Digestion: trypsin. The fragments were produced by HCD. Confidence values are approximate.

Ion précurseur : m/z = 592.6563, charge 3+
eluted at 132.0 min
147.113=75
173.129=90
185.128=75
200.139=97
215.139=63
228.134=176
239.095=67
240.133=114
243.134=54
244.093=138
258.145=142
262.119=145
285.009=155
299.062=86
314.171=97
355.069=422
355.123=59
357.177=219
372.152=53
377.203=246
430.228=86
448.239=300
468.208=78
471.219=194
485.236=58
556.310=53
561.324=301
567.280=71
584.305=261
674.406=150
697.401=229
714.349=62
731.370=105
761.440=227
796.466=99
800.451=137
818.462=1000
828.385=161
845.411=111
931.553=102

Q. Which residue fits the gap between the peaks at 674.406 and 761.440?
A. A gap of 87.034 fits serine (S), residue mass 87.032.

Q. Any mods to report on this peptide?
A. None.

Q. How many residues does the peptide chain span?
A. 16 residues in total.

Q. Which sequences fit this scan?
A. VQNELFNIGSLLATEK, 0.99

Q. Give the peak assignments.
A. 818.462 = y8; 561.324 = y5; 448.239 = y4; 584.305 = b5; 377.203 = y3; 761.440 = y7; 357.177 = internal NEL; 471.219 = b4; 228.134 = b2; 828.385 = b7-NH3; 674.406 = y6; 262.119 = internal FN; 258.145 = y2-H2O; 244.093 = internal NE; 800.451 = y8-H2O; 845.411 = b7; 731.370 = b6; 931.553 = y9; 200.139 = a2; 430.228 = y4-H2O; 185.128 = internal LA; 147.113 = y1; 567.280 = b5-NH3; 215.139 = internal EL-CO; 714.349 = b6-NH3; 485.236 = internal QNEL; 243.134 = internal EL; 372.152 = internal QNE; 556.310 = a5

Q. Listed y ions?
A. y1, y3, y4, y5, y6, y7, y8 and y9.

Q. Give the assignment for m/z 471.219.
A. What appears at m/z 471.219 is b4, namely the first 4 residues (VQNE), charge 1+.

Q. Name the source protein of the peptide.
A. Corrinoid adenosyltransferase (B9G79_10860, A0A1Z3N985, Bdellovibrio bacteriovorus), residues 70 to 85.

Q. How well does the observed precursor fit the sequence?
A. A theoretical m/z of 592.6561 puts the error at +0.3 ppm.